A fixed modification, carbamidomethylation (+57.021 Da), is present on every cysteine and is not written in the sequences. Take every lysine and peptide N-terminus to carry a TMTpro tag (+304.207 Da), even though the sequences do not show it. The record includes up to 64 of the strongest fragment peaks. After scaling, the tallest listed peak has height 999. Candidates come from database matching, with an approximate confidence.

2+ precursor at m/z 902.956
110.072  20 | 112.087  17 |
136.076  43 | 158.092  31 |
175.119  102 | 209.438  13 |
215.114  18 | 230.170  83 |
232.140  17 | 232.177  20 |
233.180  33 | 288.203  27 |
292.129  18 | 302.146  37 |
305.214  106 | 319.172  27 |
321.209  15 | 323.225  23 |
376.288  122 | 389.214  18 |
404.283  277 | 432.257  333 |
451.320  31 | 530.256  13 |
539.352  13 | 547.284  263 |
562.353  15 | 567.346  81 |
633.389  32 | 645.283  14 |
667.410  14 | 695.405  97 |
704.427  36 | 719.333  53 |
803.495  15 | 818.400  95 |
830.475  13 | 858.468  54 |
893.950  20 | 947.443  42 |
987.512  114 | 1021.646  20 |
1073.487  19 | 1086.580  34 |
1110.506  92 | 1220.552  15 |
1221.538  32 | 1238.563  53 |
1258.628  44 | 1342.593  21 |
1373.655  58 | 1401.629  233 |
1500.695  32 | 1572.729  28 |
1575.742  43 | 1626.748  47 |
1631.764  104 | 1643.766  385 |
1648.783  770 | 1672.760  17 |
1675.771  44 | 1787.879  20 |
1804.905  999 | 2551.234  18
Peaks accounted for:
ion	m/z
y1	175.119
y2	232.140
y3	319.172
y4	432.257
y5	547.284
y7	719.333
y8	818.400
y9	947.443
y10	1110.506
y11	1238.563
y12	1401.629
b1	404.283
b2	567.346
b3	695.405
b4	858.468
b5	987.512
b6	1086.580
b8	1258.628
b9	1373.655
y1-NH3	158.092
y2-NH3	215.114
y3-NH3	302.146
y5-NH3	530.256
y6-NH3	645.283
y11-H2O	1220.552
y11-NH3	1221.538
a1	376.288
a2	539.352
a3	667.410
a4	830.475
precursor-H2O(2+)	893.950
precursor	1804.905
int(YQ)	292.129
imm(R-NH3)	112.087
imm(Y)	136.076
whole tag	305.214
Suggested sequence: VYQYEVGDDLSGR
Est. probability: 0.99
Modified residues: only the fixed ones
Elemental formula: C73[13C]7H122N18[15N]2O27
Monoisotopic mass: 1803.8964 Da
Intensity explained: 65%
Bonds covered: 11 of 12
Taxon: Python bivittatus
Observed mass: 1803.897 Da
Order not fixed by the main ion series: G7-D8

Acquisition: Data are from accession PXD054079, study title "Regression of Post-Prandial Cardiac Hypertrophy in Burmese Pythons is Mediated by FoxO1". Organism(s): Python bivittatus. Recorded for this sample: material: heart ventricle tissue; mixed: pooled feeding timepoints (TMT multiplex). Proteins were digested with trypsin. Data acquired on Q Exactive HF-X. Where isotope peaks gave a fragment's charge, it was converted to its singly charged m/z.